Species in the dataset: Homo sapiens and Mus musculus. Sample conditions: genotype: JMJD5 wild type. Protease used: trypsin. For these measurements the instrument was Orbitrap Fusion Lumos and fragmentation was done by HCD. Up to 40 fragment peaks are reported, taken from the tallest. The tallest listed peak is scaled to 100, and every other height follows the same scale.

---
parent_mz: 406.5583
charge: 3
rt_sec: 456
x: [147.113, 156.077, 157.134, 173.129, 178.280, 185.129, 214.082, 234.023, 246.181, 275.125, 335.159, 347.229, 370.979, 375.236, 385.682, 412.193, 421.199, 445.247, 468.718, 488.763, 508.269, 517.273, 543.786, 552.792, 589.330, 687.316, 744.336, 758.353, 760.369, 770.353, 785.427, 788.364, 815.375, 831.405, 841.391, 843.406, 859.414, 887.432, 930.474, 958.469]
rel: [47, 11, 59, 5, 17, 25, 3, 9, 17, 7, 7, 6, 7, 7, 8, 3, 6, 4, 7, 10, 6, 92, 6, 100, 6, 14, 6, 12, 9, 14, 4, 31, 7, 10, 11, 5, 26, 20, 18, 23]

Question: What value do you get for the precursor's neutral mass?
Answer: 1216.653 Da, found by subtracting 1.00728 from the m/z and multiplying the difference by 3.

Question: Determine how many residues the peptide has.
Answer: 13 amino acid residues.

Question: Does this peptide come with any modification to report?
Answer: No, none.

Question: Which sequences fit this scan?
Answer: LAGSSGRGGQTVK
P(correct): 0.99

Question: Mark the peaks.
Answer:
mz,ion
147.113,y1
157.134,a2
185.129,b2
246.181,y2
347.229,y3
445.247,y9^2
488.763,y10^2
508.269,y11-H2O^2
517.273,y11^2
543.786,y12-H2O^2
552.792,y12^2
589.330,y6
785.427,y8-NH3

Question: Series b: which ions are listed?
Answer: b2.

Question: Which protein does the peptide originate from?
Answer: Plakophilin-2 (PKP2, Q99959, Homo sapiens), residues 40 to 52.